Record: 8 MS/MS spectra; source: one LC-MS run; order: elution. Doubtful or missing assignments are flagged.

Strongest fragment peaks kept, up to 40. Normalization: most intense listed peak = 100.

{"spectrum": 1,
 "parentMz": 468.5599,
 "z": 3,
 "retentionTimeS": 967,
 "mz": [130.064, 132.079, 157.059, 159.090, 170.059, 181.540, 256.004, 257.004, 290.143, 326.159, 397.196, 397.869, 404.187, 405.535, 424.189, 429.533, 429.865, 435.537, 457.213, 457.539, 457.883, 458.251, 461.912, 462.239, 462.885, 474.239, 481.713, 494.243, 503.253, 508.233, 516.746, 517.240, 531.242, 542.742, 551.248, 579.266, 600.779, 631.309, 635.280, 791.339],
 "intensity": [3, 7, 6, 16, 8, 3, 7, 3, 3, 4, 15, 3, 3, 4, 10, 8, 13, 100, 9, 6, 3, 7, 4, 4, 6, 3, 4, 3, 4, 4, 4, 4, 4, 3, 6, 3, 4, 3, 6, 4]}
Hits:
1. WRNRC[Carbamidomethyl]QNRDV (prob. 0.99)
Peak identities: 159.09 = W immonium, 326.16 = b2-NH3, 462.89 = prec-NH3 3+, 503.25 = y4, 508.23 = b7 2+, 531.24 = y8 2+, 600.78 = y9-NH3 2+, 631.31 = y5, 635.28 = b9-NH3 2+, 791.34 = y6

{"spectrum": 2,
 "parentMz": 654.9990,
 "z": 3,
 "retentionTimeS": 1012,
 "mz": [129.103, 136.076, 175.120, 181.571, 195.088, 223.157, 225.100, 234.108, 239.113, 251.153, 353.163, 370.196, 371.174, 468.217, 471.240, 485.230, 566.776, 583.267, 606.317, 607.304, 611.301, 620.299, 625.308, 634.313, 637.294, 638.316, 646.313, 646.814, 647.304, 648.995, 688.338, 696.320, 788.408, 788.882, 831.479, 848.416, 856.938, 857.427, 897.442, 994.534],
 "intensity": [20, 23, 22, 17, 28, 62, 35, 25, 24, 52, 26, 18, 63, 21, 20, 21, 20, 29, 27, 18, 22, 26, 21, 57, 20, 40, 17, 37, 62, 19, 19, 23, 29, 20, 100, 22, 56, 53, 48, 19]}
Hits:
1. HIHTQAGSHYPKSGSTVR (prob. 0.90)
Peak identities: 136.08 = Y immonium, 175.12 = y1, 223.16 = a2, 225.10 = int(SH), 239.11 = int(HT), 251.15 = b2, 370.20 = b3-H2O, 471.24 = b4-H2O, 485.23 = b9 2+, 566.78 = b10 2+, 606.32 = y6, 638.32 = y12 2+, 649.00 = prec-H2O 3+, 788.41 = y15 2+, 831.48 = y8, 848.42 = y16-NH3 2+, 856.94 = y16 2+, 994.53 = y9

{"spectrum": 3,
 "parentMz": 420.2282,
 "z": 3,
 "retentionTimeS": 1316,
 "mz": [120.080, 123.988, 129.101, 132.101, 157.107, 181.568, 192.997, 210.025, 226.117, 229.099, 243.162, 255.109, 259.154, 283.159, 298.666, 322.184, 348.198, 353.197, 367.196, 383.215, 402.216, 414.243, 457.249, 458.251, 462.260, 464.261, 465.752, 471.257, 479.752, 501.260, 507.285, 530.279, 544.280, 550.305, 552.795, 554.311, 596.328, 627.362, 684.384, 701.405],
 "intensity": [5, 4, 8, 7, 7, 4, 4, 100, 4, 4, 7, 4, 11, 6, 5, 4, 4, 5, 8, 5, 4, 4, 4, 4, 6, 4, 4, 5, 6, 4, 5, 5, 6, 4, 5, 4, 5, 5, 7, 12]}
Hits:
1. VARSVNGKEDAI (prob. 0.90)
Peak identities: 132.10 = y1, 414.24 = b4, 462.26 = b9-H2O 2+, 471.26 = b9 2+, 627.36 = b6, 684.38 = b7

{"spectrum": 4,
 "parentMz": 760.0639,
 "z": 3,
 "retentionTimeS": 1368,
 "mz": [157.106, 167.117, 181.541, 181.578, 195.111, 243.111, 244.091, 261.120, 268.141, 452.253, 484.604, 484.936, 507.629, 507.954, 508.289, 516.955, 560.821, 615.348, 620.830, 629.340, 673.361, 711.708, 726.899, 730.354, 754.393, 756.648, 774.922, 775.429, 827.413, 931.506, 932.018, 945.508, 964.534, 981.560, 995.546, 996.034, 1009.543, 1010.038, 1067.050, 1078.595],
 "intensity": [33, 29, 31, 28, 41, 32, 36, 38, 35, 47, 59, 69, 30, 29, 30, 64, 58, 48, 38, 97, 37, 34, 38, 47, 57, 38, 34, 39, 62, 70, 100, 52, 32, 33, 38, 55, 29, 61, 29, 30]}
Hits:
1. RPPKPGGHHRHPPPPPFQNQ (prob. 0.90)
Peak identities: 243.11 = y2-H2O, 244.09 = y2-NH3, 261.12 = y2, 560.82 = b10 2+, 620.83 = b11-NH3 2+, 629.34 = b11 2+, 730.35 = y6, 754.39 = prec-NH3 3+, 774.92 = b14 2+, 775.43 = b14 2+ iso1, 827.41 = y7, 945.51 = b17 2+, 964.53 = b9, 1009.54 = b18 2+, 1010.04 = b18 2+ iso1

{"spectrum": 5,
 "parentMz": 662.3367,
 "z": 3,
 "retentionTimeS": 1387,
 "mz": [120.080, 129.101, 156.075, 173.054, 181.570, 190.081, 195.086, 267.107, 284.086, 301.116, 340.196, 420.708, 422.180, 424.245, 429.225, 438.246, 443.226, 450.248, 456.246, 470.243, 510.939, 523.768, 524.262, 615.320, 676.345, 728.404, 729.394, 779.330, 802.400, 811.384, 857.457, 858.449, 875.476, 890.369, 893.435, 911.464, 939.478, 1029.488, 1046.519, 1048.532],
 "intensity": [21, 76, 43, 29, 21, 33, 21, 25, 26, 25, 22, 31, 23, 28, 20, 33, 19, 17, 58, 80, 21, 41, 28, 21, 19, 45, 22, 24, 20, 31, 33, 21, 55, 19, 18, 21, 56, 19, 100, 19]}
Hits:
1. KAGKGM[Oxidation]HGGVPGGKQFIENG (prob. 0.60)
2. anything else (prob. 0.40)
Peak identities: 120.08 = b3-H2O 2+, 173.05 = y2-NH3, 190.08 = y2, 301.12 = y3-H2O, 340.20 = int(PGGK), 420.71 = b9 2+, 470.24 = b10 2+, 523.77 = y10 2+, 615.32 = int(PGGKQF), 875.48 = b10-CH4SO, 893.44 = y18 2+, 939.48 = b10, 1029.49 = y10-NH3, 1046.52 = y10

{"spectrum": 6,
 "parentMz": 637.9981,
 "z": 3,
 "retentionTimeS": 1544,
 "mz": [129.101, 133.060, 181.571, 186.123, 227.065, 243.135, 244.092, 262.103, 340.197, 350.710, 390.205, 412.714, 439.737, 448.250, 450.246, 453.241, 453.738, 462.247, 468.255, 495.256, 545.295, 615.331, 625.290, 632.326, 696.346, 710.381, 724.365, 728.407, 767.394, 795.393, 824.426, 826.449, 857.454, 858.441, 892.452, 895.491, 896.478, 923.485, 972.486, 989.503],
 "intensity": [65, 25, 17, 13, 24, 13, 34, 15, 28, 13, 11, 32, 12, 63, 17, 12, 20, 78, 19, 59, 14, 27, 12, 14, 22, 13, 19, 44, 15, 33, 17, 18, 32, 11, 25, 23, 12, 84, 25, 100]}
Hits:
1. KAGKGMHGGVPGGKQFIEN (prob. 0.90)
Peak identities: 133.06 = y1, 186.12 = int(GK), 243.14 = int(IE), 244.09 = y2-H2O, 262.10 = y2, 340.20 = int(PGGK), 390.21 = int(FIE), 412.71 = b9 2+, 453.24 = b10-H2O 2+, 453.74 = b10-NH3 2+, 462.25 = b10 2+, 468.26 = int(PGGKQ), 495.26 = y9 2+, 632.33 = prec-NH3 3+, 710.38 = b7, 767.39 = b8, 824.43 = b9, 892.45 = y8, 895.49 = a10, 923.49 = b10, 972.49 = y9-NH3, 989.50 = y9

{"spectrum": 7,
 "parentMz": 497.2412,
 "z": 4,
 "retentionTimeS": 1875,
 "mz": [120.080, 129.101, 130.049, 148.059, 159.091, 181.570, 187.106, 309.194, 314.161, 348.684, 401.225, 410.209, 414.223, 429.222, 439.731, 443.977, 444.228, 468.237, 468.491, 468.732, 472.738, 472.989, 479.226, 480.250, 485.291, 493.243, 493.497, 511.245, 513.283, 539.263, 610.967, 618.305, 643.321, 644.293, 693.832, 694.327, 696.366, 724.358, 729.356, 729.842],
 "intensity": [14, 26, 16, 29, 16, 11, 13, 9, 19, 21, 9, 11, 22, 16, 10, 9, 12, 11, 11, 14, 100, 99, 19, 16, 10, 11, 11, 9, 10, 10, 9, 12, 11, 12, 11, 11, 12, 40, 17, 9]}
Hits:
1. GKGMHGGVPGGKQFIENGSE (prob. 0.60)
2. anything else (prob. 0.40)
Peak identities: 120.08 = F immonium, 130.05 = y1-H2O, 148.06 = y1, 468.24 = b11 2+, 493.24 = b5-H2O, 511.25 = b5, 696.37 = a8, 724.36 = b8, 729.36 = y15-H2O 2+, 729.84 = y15-NH3 2+

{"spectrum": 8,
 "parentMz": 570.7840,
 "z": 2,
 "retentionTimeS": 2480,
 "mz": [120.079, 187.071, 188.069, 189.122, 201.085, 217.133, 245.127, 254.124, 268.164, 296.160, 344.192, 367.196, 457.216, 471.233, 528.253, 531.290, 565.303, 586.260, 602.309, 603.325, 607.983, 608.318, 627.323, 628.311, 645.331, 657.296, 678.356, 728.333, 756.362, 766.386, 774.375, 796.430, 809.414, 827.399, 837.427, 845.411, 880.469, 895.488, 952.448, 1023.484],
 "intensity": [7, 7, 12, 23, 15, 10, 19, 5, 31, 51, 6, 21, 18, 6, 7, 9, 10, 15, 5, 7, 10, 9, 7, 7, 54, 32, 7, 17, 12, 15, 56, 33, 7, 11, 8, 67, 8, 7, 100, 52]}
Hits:
1. [Gln->pyro-Glu]-QAIAENRADAV (prob. 0.99)
Peak identities: 187.07 = int(AD), 189.12 = y2, 201.09 = int(AE), 268.16 = a3, 296.16 = b3, 367.20 = b4, 457.22 = int(NRAD), 471.23 = y9-NH3 2+, 531.29 = y5, 627.32 = y6-H2O, 628.31 = y6-NH3, 645.33 = y6, 756.36 = y7-H2O, 766.39 = b7, 774.38 = y7, 827.40 = y8-H2O, 837.43 = b8, 845.41 = y8, 952.45 = b9, 1023.48 = b10

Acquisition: Taxon: Homo sapiens. Endogenous (native) tear fluid peptides were profiled to characterise circulating O-glycopeptides and how O-glycan proximity affects proteolytic cleavage. Tear fluid from two individual donors and one pooled sample was analysed label-free without enzymatic digestion. Experimental condition: material: tear fluid; extract: endogenous peptides (10 kDa filtrate). Sample preparation did not include digestion with a protease. MS/MS on Orbitrap Eclipse, fragmentation by HCD.